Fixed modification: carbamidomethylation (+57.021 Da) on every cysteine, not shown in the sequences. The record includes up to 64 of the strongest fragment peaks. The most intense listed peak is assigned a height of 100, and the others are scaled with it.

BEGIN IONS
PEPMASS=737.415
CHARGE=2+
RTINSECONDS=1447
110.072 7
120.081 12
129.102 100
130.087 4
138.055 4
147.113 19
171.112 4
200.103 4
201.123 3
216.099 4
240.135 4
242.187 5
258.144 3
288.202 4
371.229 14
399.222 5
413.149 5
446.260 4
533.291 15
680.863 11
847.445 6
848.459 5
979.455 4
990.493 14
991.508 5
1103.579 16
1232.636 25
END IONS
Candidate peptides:
- LKELE(+14.02)SQVSGLEK - 0.90
PTMs: methylation on E5 | Chemical formula: C64H112N16O23 | Calculated monoisotopic mass: 1472.8086 Da | Matched intensity: 80% | Protein's organism: Homo sapiens | Observed mass: 1472.815 Da
Explained peaks: 129.102: y1-18, 130.087: y1-17, 147.113: y1, 171.112: int. GL, 216.099: int. SQ, 242.187: b2, 258.144: y2-18, 371.229: b3, 446.260: y4, 533.291: y5, 680.863: y12^2, 847.445: y8, 990.493: y9, 1103.579: y10, 1232.636: y11

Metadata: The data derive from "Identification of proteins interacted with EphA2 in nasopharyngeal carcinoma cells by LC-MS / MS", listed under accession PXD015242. The sample is from Homo sapiens. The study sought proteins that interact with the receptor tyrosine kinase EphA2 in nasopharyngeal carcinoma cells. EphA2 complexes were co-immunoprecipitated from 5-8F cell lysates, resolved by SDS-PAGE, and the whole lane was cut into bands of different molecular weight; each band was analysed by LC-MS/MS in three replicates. Sample conditions: strain: 5-8F nasopharyngeal carcinoma cell line; material: cell lysate; health: nasopharyngeal carcinoma; extract: anti-EphA2 co-immunoprecipitate, SDS-PAGE in-gel tryptic digest. Peptides were generated by digestion with trypsin. MS2 spectra: HCD, acquired on Q Exactive.